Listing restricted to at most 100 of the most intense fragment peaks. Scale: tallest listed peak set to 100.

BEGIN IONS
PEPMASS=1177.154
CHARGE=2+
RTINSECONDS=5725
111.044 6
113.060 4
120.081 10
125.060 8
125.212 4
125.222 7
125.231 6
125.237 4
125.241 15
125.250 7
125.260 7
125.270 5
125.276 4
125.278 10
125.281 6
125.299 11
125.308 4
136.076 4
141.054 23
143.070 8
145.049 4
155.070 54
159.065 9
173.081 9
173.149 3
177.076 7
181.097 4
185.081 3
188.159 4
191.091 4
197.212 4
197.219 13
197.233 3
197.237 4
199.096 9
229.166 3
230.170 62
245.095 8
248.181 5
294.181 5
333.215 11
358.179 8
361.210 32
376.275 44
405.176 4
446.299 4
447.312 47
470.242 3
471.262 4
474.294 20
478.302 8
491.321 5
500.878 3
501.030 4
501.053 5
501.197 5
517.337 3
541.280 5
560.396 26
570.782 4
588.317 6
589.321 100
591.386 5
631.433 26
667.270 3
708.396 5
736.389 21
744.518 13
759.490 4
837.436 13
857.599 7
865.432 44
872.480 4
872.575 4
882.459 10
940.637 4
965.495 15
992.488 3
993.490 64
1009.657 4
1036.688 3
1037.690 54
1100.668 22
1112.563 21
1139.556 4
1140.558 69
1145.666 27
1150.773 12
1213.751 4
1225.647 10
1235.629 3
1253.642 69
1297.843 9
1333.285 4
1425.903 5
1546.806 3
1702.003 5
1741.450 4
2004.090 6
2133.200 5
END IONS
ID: (tmt)-MLDFEQFLPMLQAIAK(tmt)
Posterior probability: 99%
Not ruled out: none found
PTMs: a TMT 6/10/11-plex tag on the N-terminus and a TMT 6/10/11-plex tag on K16
Formula: C104[13C]8H179N21[15N]2O27S2
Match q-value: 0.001
Protein match: Zgc:153867 (zgc:153867, A0A8C5BDZ9)
Residues: 122-137
Taxon: Gadus morhua
Residues whose order the peaks leave open: P9-M10
Ions assigned: 376.275 [y1 +K(tmt)], 447.312 [y2 +A], 560.396 [y3 +I], 631.433 [y4 +A], 759.490 [y5 +Q], 872.575 [y6 +L], 1100.668 [y8 +PM], 1213.751 [y9 +L], 361.210 [b1 +(tmt)-M], 474.294 [b2 +L], 589.321 [b3 +D], 736.389 [b4 +F], 865.432 [b5 +E], 993.490 [b6 +Q], 1140.558 [b7 +F], 1253.642 [b8 +L], 1235.629 [b8-H2O], 333.215 [a1], 446.299 [a2], 708.396 [a4], 837.436 [a5], 965.495 [a6], 1112.563 [a7], 1225.647 [a8], 405.176 [internal-FEQ], 470.242 [internal-PMLQ], 541.280 [internal-PMLQA], 120.081 [Imm-F], 230.170 [cleaved tag]

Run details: Sample organism: Gadus morhua. Experimental condition: material: liver. Proteins were subjected to digestion with trypsin. MS/MS on Q Exactive, fragmentation by HCD.